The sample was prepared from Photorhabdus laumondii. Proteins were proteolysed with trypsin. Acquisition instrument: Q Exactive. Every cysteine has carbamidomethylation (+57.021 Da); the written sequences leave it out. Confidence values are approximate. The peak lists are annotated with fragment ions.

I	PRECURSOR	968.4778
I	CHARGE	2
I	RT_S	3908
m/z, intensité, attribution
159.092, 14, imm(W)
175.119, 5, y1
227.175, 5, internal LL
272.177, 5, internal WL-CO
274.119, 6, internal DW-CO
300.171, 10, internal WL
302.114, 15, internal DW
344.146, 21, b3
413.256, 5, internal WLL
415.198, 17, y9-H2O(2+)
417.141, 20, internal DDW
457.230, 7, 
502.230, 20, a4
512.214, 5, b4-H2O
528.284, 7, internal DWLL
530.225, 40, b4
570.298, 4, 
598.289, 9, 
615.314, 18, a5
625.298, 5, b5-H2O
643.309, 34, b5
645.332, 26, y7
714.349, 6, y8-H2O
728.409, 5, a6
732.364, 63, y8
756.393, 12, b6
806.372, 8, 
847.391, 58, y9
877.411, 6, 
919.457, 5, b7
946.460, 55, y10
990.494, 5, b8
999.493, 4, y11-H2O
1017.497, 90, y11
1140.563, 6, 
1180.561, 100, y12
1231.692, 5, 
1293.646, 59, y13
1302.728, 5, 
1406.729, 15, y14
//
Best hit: LDDWLLYAVDSPSASGAR
Conf.: high
Precursor mass error: +1.9 ppm
Explained intensity: 94%
Backbone bonds with an ion: 10 of 17
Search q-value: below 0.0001
Organism: Photorhabdus laumondii
Neutral mass: 1934.941 Da
Stretches of unproven order: L1-D3, P12-A17